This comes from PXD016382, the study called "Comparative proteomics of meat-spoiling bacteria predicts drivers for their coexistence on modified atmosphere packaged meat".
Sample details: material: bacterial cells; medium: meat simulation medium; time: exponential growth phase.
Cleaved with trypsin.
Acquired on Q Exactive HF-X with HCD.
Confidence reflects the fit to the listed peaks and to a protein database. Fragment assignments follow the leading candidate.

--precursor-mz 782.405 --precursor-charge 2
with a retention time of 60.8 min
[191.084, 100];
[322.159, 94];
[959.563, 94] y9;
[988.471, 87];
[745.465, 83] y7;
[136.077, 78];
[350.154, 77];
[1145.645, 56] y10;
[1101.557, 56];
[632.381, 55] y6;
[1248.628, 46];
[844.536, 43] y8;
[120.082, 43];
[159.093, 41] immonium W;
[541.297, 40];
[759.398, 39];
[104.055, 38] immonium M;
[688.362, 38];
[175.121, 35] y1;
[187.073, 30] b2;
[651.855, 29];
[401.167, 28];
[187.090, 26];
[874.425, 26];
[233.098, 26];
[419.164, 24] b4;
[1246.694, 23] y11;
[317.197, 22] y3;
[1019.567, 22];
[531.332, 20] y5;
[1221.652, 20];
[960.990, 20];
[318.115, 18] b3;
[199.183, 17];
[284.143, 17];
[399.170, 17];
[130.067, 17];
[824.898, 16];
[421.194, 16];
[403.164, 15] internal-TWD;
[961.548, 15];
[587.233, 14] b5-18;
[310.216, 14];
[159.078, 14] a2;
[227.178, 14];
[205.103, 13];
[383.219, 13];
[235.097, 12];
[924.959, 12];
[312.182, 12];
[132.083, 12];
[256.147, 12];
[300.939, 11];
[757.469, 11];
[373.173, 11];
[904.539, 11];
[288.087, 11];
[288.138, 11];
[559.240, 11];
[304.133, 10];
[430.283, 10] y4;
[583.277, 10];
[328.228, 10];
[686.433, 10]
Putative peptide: GEMTWDVLTTIAAR (0.99)
Mods: none; Share of listed intensity explained: 34%; Cleavages seen: 11 of 13; Precursor neutral mass: 1562.795 Da; Residues the ladder does not order: G1-E2